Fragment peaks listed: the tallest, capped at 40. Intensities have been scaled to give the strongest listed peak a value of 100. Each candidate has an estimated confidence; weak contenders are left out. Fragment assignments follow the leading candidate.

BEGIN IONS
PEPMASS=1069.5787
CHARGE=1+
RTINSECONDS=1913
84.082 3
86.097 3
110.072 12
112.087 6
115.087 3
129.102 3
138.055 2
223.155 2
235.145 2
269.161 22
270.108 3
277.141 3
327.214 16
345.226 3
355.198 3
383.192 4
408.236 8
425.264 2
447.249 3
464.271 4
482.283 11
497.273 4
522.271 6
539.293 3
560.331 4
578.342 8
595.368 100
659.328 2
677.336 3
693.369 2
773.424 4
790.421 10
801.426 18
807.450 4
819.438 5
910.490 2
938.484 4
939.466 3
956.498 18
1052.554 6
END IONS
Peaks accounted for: 269.161 [y2+ +HI], 425.264 [y3+ +R], 595.368 [y5+ +GI], 807.450 [y7+ +PD], 801.426 [b7+], 938.484 [b8+ +H], 578.342 [y5-NH3+], 693.369 [y6-NH3+], 790.421 [y7-NH3+], 235.145 [a2+], 910.490 [a8+], 1052.554 [parent-NH3+], 270.108 [internal PDG], 327.214 [internal GIR], 383.192 [internal PDGI], 464.271 [internal GIRH], 539.293 [internal PDGIR], 86.097 [immonium L/I], 110.072 [immonium H], 112.087 [immonium R-NH3]
Plausible peptides:
1) VYPDGIRHI | very strong
Mods: none
Mass error: -0.2 ppm
Bond coverage: 5 of 8
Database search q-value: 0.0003
Protein's organism: Homo sapiens
Neutral mass: 1068.571 Da

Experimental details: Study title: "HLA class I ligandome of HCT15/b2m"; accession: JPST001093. The biological material was derived from Homo sapiens. HLA class I complexes immunoprecipitated from cells with W6/32 antibody; bound peptides eluted and analysed by LC-MS/MS on a Q Exactive. The peptides were measured without protease digestion. Mass spectrometer used: Q Exactive.